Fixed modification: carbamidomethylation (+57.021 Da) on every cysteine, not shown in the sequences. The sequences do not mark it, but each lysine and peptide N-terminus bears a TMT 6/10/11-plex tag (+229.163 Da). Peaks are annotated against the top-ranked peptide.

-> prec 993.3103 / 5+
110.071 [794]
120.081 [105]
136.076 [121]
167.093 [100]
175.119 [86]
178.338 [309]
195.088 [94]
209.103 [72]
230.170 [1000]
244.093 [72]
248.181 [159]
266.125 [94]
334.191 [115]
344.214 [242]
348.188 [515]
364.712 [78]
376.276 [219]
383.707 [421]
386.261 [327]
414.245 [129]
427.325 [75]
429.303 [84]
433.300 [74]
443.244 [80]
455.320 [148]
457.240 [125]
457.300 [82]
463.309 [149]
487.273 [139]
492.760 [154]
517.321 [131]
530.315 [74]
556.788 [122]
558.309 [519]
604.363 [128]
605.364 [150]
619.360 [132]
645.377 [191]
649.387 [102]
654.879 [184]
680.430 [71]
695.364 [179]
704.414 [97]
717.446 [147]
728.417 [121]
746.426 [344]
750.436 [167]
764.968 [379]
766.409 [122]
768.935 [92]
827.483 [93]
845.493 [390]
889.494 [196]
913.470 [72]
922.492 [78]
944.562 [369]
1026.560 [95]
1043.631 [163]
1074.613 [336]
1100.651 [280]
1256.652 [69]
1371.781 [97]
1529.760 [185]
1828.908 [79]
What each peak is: 376.28 y1 +K, 433.30 y2 +G, 604.36 y4 +GN, 717.45 y5 +L, 889.49 y7 +GD, 1026.56 y8 +H, 1256.65 y10 +TE, 487.27 b3 +EGA, 558.31 b4 +A, 695.36 b5 +H, 348.19 b5^2, 766.41 b6 +A, 383.71 b6^2, 913.47 b7 +F, 457.24 b7^2, 492.76 b8^2 +A, 556.79 b9^2 +Q, 1529.76 b38^3, 530.32 y3-NH3, 110.07 immonium H, 120.08 immonium F, 136.08 immonium Y, 230.17 intact tag
Candidate peptides:
#1 EGAAHAFAQYNLDQFTPVKIEGYEDQVLITEHGDLGNGK (90%)
Theoretical neutral mass: 4961.5444 Da; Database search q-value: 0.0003; Source protein: F-actin-capping protein subunit alpha-2 (CAPZA2, P47755); Measured neutral mass: 4961.515 Da; Order taken from the database: E1-A3, Y10-I29, T30-E31, G33-D34, G36-N37
Another precursor seems to contribute: TSVQTVVVGHAVEFECLALGDPKPQVTWSK (4+, m/z 993.30): 463.31 y2, 517.32 b3, 645.38 b4, 649.39 y3, 746.43 b5, 750.44 y4, 845.49 b6, 944.56 b7, 1043.63 b8, 1074.61 y7, 1100.65 b9

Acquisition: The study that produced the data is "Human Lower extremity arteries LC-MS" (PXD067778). The sample analysed here came from Homo sapiens. Recorded for this sample: material: lower extremity artery. Peptides were produced with trypsin as the protease. Instrument and fragmentation method: TripleTOF 5600, HCD.